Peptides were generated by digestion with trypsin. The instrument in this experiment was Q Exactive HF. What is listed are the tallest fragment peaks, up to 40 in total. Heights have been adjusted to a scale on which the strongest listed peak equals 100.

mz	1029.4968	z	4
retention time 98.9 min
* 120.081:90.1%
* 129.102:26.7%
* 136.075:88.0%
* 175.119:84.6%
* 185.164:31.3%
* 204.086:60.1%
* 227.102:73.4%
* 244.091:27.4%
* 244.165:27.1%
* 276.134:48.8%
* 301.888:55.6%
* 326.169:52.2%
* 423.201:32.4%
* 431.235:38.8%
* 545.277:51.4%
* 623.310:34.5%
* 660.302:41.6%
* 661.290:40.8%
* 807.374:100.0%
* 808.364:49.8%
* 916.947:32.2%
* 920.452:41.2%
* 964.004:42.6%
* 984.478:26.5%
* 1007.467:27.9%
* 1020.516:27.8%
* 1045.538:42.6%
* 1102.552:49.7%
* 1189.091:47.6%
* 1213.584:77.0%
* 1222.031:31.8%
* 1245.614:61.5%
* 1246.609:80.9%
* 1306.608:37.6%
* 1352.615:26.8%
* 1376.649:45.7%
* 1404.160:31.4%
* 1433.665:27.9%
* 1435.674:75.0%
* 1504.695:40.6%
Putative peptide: AGDYLVLHDTGAYGASM[Oxidation]SSNYNSRPLLPEVLFDNGQAR
Assignment confidence: 0.90
Theoretical neutral mass: 4113.9491 Da; Share of listed intensity explained: 63%; Backbone bonds with an ion: 14 of 37; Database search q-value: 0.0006; Observed mass: 4113.958 Da
Explained peaks: 120.081 imm F; 136.075 imm Y; 175.119 y1; 227.102 int PE; 244.091 b3; 326.169 int PEV; 431.235 y4; 545.277 y5; 623.310 y11^2; 660.302 y6; 807.374 y7; 920.452 y8; 984.478 b9; 1189.091 y21^2; 1213.584 b12; 1245.614 y11; 1246.609 y11+i; 1376.649 b13; 1433.665 b14; 1435.674 b27^2; 1504.695 b15